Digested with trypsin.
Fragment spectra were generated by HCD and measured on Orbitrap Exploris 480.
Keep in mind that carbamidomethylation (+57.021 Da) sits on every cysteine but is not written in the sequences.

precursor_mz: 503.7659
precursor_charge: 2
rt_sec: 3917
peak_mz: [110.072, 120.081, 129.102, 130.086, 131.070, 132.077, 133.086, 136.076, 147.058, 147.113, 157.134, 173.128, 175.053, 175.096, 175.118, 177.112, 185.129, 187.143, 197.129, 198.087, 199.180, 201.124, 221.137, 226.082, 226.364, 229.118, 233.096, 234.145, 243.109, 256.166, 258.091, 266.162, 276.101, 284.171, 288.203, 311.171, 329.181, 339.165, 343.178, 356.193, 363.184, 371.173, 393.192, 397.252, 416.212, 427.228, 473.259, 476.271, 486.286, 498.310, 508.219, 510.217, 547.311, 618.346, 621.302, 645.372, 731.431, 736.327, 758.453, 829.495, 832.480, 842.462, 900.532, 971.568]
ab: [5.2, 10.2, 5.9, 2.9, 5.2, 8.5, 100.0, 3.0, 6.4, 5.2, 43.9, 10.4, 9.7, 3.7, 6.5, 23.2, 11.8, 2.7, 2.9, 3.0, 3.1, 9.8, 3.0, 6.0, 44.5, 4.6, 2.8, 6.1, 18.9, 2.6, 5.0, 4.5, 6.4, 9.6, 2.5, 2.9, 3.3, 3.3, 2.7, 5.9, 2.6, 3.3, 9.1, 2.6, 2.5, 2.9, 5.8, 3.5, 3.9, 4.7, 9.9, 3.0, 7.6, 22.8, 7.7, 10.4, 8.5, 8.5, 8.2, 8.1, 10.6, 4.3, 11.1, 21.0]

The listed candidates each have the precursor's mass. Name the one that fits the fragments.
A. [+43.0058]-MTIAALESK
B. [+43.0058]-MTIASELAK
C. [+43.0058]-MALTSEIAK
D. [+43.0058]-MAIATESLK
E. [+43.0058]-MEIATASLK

It's A: [+43.0058]-MTIAALESK. Matches among the b and y ions: 10 for A, 7 for B, 4 for C, 4 for D and 3 for E.

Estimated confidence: 90%
Matched peaks: y1 = 147.113; y2 = 234.145; y3 = 363.184; y4 = 476.271; y5 = 547.311; y6 = 618.346; y7 = 731.431; y8 = 832.480; b1 = 175.053; b2 = 276.101; y1-H2O = 129.102; y1-NH3 = 130.086; b2-H2O = 258.091; b3-H2O = 371.173; a1 = 147.058